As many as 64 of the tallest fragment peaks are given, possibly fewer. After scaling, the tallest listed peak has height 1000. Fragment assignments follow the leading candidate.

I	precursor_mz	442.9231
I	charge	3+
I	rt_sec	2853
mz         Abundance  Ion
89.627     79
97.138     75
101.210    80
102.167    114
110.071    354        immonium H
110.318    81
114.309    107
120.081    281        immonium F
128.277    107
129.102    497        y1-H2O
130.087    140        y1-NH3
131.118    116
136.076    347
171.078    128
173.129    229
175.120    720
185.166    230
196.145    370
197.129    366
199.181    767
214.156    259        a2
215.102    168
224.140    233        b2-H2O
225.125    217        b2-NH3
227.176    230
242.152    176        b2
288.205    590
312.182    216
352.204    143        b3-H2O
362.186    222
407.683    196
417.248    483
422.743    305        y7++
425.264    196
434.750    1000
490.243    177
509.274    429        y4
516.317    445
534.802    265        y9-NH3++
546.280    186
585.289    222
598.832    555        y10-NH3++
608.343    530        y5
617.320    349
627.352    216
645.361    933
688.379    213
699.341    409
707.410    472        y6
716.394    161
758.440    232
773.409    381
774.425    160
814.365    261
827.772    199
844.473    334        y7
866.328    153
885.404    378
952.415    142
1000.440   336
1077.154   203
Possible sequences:
  IQQIHVVSQFK | very high, 99%
Modifications: none
Chemical formula: C61H99N17O16
Precursor error: +1.4 ppm
Bond coverage: 5 of 10
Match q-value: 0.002
Source protein: Vam6/Vps39-like protein (VPS39, Q96JC1)
Position in protein: 77-87
Species: Homo sapiens
Stretches of unproven order: I1-Q2, Q3-I4, S8-K11
Further peaks fit a co-eluting peptide: LLVDADNC[Carbamidomethyl]LHR (3+, m/z 442.56): y1 175.120; b2 227.176; y2 312.182; y3 425.264; y5 699.341; y6 814.365; y7 885.404

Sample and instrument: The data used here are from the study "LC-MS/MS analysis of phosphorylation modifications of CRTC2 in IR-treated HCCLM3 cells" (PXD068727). In terms of species, the sample is from Homo sapiens. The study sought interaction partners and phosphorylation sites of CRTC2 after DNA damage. Conditions of this sample: strain: HCCLM3; material: cells; treatment: ionizing irradiation; extract: CRTC2 pull-down, tryptic digest. Digestion of the proteins employed trypsin. How were the spectra acquired? On Orbitrap Eclipse, using HCD.